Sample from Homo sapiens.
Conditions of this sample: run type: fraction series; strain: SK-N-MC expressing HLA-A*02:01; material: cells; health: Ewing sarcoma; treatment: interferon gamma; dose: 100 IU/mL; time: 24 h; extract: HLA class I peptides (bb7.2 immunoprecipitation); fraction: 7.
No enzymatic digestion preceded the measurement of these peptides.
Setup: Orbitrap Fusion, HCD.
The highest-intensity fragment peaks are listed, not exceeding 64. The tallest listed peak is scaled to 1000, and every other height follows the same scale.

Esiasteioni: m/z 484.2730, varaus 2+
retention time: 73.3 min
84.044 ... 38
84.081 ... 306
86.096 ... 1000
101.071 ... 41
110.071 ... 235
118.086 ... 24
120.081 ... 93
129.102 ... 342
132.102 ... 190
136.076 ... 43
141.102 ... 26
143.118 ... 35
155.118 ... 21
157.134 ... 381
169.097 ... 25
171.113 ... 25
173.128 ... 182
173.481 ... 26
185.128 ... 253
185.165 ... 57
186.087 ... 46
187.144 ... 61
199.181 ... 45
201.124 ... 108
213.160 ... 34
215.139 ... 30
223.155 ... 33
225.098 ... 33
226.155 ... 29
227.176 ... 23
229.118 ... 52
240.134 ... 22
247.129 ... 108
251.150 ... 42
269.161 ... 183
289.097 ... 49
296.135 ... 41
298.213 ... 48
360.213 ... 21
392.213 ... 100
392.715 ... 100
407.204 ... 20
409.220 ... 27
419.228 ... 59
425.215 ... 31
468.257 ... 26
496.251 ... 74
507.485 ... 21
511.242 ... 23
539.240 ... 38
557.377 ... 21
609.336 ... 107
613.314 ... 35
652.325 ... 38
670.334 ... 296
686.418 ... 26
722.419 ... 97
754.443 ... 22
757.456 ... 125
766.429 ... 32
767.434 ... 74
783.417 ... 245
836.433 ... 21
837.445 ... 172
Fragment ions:
132.102 y1+
269.161 y2+
613.314 y5+
670.334 y6+
783.417 y7+
392.213 y7++
185.128 b2+
298.213 b3+
251.150 y2-H2O+
157.134 a2+
143.118 internal IG-CO
171.113 internal IG
186.087 internal GQ
199.181 internal LI-CO
227.176 internal LI
289.097 internal GQC
84.044 Imm-Q-NH3
86.096 Imm-L/I
101.071 Imm-Q
110.071 Imm-H
392.715 y7++ iso1
Assignment: ALIGQCIHI
Conf.: 0.98
Molecular formula: C43H74N12O11S | Share of listed intensity explained: 55% | Backbone bonds with an ion: 5 of 8 | Protein: Retrotransposon-derived protein PEG10 (PEG10, Q86TG7) | Position in protein: 229-237 | Order taken from the database: A1-L2, Q5-I7